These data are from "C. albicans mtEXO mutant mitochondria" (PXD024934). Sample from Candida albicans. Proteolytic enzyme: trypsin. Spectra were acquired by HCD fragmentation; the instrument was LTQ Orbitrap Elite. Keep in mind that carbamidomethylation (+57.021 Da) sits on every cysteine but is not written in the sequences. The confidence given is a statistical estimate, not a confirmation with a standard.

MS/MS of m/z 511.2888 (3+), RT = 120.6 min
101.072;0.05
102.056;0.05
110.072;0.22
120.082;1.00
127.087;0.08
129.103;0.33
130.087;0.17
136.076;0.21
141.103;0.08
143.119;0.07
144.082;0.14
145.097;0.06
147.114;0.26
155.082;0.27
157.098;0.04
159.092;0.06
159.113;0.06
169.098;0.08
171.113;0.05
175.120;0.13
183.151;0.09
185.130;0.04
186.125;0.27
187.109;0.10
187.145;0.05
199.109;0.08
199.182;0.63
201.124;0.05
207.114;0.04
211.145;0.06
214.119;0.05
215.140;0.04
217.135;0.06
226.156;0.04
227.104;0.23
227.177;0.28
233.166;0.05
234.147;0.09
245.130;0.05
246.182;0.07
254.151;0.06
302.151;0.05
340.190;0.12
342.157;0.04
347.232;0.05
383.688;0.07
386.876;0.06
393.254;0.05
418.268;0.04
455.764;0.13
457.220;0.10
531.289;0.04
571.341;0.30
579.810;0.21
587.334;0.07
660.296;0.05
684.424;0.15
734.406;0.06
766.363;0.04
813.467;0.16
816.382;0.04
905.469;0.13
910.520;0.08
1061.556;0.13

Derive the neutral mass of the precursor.
Multiplying (m/z − 1.00728) by 3 gives a neutral mass of 1530.845 Da.

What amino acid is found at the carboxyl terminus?
K, lysine.

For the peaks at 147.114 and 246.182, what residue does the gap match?
Difference 99.068, in line with valine (V) (residue mass 99.068).

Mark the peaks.
| m/z | ion |
|---|---|
| 147.114 | y1 |
| 246.182 | y2 |
| 393.254 | y3 |
| 587.334 | y5 |
| 734.406 | y6 |
| 905.469 | y8 |
| 1061.556 | y10 |
| 531.289 | y10^2+ |
| 579.810 | y11^2+ |
| 386.876 | y11^3+ |
| 227.177 | b2 |
| 129.103 | y1-H2O |
| 130.087 | y1-NH3 |
| 199.182 | a2 |
| 127.087 | int. PG-CO |
| 155.082 | int. PG |
| 157.098 | int. GV |
| 214.119 | int. GVG |
| 217.135 | int. FP-CO |
| 245.130 | int. FP |
| 254.151 | int. PGV |
| 302.151 | int. FPG |
| 342.157 | int. FGH |
| 110.072 | immonium H |
| 120.082 | immonium F |

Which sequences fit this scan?
LIFPGVGNFGHFVK [0.99]